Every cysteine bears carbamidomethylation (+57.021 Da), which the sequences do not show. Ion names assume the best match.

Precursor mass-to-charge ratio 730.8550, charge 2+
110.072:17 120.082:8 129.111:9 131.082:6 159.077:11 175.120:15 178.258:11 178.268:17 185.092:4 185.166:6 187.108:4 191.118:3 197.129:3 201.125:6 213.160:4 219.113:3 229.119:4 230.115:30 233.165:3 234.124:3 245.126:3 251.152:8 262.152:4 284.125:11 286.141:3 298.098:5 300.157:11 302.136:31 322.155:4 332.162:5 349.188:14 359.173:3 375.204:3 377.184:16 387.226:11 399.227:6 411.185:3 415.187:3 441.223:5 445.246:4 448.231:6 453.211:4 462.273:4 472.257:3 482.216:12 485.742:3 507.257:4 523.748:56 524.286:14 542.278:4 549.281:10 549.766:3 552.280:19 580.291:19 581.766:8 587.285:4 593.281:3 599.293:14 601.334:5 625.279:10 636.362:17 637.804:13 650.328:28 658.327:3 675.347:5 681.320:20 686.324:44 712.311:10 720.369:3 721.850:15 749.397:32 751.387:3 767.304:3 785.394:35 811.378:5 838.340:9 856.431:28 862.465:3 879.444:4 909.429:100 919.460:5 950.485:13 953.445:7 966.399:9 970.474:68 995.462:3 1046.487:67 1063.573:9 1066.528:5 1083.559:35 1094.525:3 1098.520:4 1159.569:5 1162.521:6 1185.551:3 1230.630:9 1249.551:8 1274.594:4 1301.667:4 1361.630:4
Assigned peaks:
ion	m/z
y1	175.120
y2	262.152
y3	448.231
y4	549.281
y5	650.328
y6	749.397
y6++	375.204
y7	909.429
y8	1046.487
y8++	523.748
y9	1159.569
y9++	580.291
y10	1274.594
y10++	637.804
y11	1361.630
y11++	681.320
b2	187.108
b3	302.136
b5	552.280
b6	712.311
b7	811.378
y2-NH3	245.126
b3-H2O	284.125
b9-H2O	995.462
a5	524.286
precursor-H2O++	721.850
internal VT	201.125
internal DI	229.119
internal IH	251.152
internal HC	298.098
internal IHC	411.185
internal SDIH	453.211
immonium H	110.072
Suggested sequence: VSDIHCVTTWSR [secure]
Modifications: only the fixed ones
Precursor error: +5.2 ppm
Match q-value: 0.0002
Protein's organism: Rhizobium etli
Precursor neutral mass: 1459.695 Da
Probable second peptide in the scan: SAAFLNAVSGTHER/2 at m/z 730.37, with b2 159.077, b3 230.115, b4 377.184, y3 441.223, y5 599.293, b7 675.347, y6 686.324, y7 785.394, y8 856.431, y9 970.474, y10 1083.559, y11 1230.630, y12 1301.667

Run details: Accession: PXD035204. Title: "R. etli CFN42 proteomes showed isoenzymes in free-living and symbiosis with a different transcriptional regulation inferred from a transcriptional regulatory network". Species: Rhizobium etli CFN 42. Recorded for this sample: strain: CFN42; material: bacteroids from root nodules; setting: symbiosis with Phaseolus vulgaris; time: 18 days post-inoculation. Digested with trypsin. Note that the data were acquired on LTQ with HCD fragmentation.